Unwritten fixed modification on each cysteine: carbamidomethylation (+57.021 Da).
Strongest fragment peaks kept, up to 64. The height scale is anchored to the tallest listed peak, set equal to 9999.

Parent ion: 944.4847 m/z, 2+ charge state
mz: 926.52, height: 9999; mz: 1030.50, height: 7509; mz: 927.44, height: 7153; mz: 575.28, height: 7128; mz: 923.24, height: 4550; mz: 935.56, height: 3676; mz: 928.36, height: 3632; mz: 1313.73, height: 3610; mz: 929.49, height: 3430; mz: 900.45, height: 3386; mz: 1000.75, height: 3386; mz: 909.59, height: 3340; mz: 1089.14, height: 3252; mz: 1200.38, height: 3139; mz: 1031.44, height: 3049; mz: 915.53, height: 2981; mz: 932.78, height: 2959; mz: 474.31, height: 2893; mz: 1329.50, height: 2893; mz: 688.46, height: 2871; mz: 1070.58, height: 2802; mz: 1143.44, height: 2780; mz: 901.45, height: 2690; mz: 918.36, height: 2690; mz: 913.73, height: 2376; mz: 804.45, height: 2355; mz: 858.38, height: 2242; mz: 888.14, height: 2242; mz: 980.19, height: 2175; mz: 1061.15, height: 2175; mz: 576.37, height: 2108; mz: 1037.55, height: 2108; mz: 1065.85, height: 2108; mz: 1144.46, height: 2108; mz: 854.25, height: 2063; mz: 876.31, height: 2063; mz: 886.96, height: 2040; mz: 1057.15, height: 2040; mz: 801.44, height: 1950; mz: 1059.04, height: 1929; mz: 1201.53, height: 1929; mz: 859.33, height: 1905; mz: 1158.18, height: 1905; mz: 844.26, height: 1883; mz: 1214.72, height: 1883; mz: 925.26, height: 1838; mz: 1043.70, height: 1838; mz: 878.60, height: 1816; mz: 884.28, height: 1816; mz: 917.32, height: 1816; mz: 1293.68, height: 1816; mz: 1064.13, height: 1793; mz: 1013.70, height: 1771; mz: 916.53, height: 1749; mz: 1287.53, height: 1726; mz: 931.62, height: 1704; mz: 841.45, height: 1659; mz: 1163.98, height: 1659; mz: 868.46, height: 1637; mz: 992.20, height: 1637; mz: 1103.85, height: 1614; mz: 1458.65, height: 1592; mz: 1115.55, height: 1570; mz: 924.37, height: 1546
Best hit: SQDVEDALDNLLTWLR (probable)
Modified residues: none; Formula: C82H130N22O29; Calculated mass: 1886.9374 Da; Order not shown by the fragments: S1-V4, W14-R16
Fragment matches:
mz: 926.52, height: 9999, label: none; mz: 1030.50, height: 7509, label: y8; mz: 927.44, height: 7153, label: none; mz: 575.28, height: 7128, label: y4; mz: 923.24, height: 4550, label: none; mz: 935.56, height: 3676, label: precursor-H2O²⁺; mz: 928.36, height: 3632, label: none; mz: 1313.73, height: 3610, label: b12; mz: 929.49, height: 3430, label: none; mz: 900.45, height: 3386, label: none; mz: 1000.75, height: 3386, label: none; mz: 909.59, height: 3340, label: none; mz: 1089.14, height: 3252, label: none; mz: 1200.38, height: 3139, label: b11; mz: 1031.44, height: 3049, label: y8 13C; mz: 915.53, height: 2981, label: y7; mz: 932.78, height: 2959, label: none; mz: 474.31, height: 2893, label: y3; mz: 1329.50, height: 2893, label: y11; mz: 688.46, height: 2871, label: y5; mz: 1070.58, height: 2802, label: none; mz: 1143.44, height: 2780, label: y9; mz: 901.45, height: 2690, label: none; mz: 918.36, height: 2690, label: none; mz: 913.73, height: 2376, label: none; mz: 804.45, height: 2355, label: none; mz: 858.38, height: 2242, label: b8; mz: 888.14, height: 2242, label: none; mz: 980.19, height: 2175, label: none; mz: 1061.15, height: 2175, label: none; mz: 576.37, height: 2108, label: y4 13C; mz: 1037.55, height: 2108, label: none; mz: 1065.85, height: 2108, label: none; mz: 1144.46, height: 2108, label: y9 13C; mz: 854.25, height: 2063, label: none; mz: 876.31, height: 2063, label: none; mz: 886.96, height: 2040, label: none; mz: 1057.15, height: 2040, label: none; mz: 801.44, height: 1950, label: y6; mz: 1059.04, height: 1929, label: none; mz: 1201.53, height: 1929, label: b11 13C; mz: 859.33, height: 1905, label: none; mz: 1158.18, height: 1905, label: none; mz: 844.26, height: 1883, label: none; mz: 1214.72, height: 1883, label: y10; mz: 925.26, height: 1838, label: none; mz: 1043.70, height: 1838, label: none; mz: 878.60, height: 1816, label: none; mz: 884.28, height: 1816, label: none; mz: 917.32, height: 1816, label: none; mz: 1293.68, height: 1816, label: none; mz: 1064.13, height: 1793, label: none; mz: 1013.70, height: 1771, label: none; mz: 916.53, height: 1749, label: y7 13C; mz: 1287.53, height: 1726, label: none; mz: 931.62, height: 1704, label: none; mz: 841.45, height: 1659, label: none; mz: 1163.98, height: 1659, label: none; mz: 868.46, height: 1637, label: none; mz: 992.20, height: 1637, label: none; mz: 1103.85, height: 1614, label: none; mz: 1458.65, height: 1592, label: y12; mz: 1115.55, height: 1570, label: none; mz: 924.37, height: 1546, label: none

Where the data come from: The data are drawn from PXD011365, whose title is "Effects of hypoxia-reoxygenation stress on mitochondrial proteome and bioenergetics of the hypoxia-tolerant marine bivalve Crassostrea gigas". The analysed material came from Magallana gigas. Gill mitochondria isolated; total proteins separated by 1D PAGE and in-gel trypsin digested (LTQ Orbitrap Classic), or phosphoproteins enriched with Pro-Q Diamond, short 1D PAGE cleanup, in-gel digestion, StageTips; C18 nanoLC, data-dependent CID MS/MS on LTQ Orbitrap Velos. Sample details: material: gill mitochondria; extract: phosphoprotein-enriched mitochondrial proteins. Digestion enzyme: trypsin. Fragment tolerance: 0.5 m/z.